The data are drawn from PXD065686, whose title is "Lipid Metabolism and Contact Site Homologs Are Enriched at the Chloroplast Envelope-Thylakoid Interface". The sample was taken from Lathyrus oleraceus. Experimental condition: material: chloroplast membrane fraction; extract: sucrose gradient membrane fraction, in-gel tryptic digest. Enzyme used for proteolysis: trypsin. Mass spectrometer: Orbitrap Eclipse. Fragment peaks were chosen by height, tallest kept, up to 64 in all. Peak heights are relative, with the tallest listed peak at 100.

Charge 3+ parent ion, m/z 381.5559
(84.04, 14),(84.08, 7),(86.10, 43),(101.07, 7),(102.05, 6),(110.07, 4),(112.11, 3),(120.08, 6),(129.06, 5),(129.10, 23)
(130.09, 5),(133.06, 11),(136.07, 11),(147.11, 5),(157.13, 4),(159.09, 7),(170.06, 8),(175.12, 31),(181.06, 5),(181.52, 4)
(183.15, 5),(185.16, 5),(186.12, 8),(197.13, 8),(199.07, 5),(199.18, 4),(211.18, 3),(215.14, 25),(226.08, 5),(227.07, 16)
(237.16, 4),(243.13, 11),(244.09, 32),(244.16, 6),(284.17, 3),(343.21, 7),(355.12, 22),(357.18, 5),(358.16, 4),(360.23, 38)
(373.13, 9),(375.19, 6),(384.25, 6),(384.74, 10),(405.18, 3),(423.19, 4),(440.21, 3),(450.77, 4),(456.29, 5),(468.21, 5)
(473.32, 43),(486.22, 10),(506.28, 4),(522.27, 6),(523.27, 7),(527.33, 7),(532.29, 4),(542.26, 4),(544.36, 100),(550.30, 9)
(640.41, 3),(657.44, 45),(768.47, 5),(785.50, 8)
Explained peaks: 175.12 = y1, 360.23 = y3, 473.32 = y4, 237.16 = y4²⁺, 544.36 = y5, 657.44 = y6, 785.50 = y7, 450.77 = y8²⁺, 243.13 = b2, 358.16 = b3, 486.22 = b4, 343.21 = y3-NH3, 456.29 = y4-NH3, 527.33 = y5-NH3, 640.41 = y6-NH3, 768.47 = y7-NH3, 384.74 = y7-NH3²⁺, 506.28 = y9-H2O²⁺, 468.21 = b4-H2O, 215.14 = a2, 186.12 = internal GK, 244.09 = internal DQ, 355.12 = internal EDQ-H2O, 357.18 = internal DQI, 373.13 = internal EDQ, 84.04 = immonium E-H2O, 84.08 = immonium K-NH3, 86.10 = immonium L/I, 101.07 = immonium Q, 102.05 = immonium E
Possible peptides:
1) LEDQIALGKR - 99%
PTMs: none
Formula: C49H87N15O16
Theoretical neutral mass: 1141.6455 Da
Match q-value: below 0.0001